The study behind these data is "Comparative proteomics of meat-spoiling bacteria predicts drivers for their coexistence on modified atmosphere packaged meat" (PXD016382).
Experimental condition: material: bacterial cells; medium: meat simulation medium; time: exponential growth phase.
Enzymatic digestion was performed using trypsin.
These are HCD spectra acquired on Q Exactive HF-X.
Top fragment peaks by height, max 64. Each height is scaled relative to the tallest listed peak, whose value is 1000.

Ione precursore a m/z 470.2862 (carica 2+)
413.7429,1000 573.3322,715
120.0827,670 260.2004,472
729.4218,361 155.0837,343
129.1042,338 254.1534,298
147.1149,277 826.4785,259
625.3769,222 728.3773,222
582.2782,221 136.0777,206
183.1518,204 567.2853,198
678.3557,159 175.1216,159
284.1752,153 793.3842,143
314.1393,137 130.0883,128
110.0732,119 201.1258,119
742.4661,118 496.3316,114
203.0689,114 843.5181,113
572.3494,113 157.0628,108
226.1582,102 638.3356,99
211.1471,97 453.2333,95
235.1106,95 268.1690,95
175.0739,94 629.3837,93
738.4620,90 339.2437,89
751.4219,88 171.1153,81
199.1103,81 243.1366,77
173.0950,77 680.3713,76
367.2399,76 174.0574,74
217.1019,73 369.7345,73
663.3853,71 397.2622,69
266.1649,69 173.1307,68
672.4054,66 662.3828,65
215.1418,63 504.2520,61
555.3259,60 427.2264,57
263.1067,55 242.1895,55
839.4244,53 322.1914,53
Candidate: IPGVPTDLK (99%)
Modified residues: none; Formula: C43H74N10O13; Monoisotopic mass: 938.5437 Da; Precursor mass error: +15.1 ppm; Backbone bonds with an ion: 6 of 8; Residues whose order the peaks leave open: P5-D7
Ion assignments:
- 413.7429: y8 2+
- 573.3322: y5
- 260.2004: y2
- 729.4218: y7
- 129.1042: y1-H2O
- 254.1534: internal PGV
- 147.1149: y1
- 826.4785: y8
- 183.1518: a2
- 567.2853: internal PGVPTD
- 314.1393: internal PTD
- 130.0883: y1-NH3
- 211.1471: b2
- 268.1690: b3
- 339.2437: a4
- 680.3713: b7
- 367.2399: b4
- 672.4054: y6
- 555.3259: y5-H2O
- 427.2264: internal PTDL
- 242.1895: y2-H2O